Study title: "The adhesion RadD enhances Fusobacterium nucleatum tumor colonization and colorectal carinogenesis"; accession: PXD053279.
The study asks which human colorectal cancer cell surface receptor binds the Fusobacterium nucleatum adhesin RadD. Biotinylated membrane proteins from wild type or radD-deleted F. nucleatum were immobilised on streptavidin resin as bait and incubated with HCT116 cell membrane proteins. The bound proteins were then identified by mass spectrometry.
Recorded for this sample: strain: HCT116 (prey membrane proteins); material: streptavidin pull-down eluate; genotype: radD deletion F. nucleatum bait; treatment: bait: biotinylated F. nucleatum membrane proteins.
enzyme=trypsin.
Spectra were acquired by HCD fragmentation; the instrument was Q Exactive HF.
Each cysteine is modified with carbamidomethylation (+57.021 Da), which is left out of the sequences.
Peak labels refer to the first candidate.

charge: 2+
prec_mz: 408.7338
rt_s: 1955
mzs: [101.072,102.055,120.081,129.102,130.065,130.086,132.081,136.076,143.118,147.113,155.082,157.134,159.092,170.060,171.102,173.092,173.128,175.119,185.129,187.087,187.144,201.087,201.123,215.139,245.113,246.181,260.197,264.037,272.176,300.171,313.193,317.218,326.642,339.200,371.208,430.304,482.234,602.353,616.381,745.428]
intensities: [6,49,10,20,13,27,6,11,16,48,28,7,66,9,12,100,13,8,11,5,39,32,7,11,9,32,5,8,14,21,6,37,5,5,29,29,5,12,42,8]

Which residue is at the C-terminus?
It is lysine (K).

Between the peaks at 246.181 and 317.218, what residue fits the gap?
The residue mass of alanine (A) is 71.037, which matches the gap of 71.037.

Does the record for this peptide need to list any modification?
None to report.

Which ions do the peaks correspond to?
147.113 → y1 +K
246.181 → y2 +V
317.218 → y3 +A
430.304 → y4 +L
616.381 → y5 +W
745.428 → y6 +E
201.087 → b2 +AE
129.102 → y1-H2O
130.086 → y1-NH3
173.092 → a2
157.134 → internal-LA-CO
185.129 → internal-LA
272.176 → internal-WL-CO
300.171 → internal-WL
371.208 → internal-WLA
102.055 → immonium E
159.092 → immonium W

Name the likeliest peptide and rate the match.
  AEWLAVK (prob. 0.99)

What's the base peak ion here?
What appears at m/z 173.092 is a2, namely the first 2 residues (AE), charge 1+, minus CO.

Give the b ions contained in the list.
b2.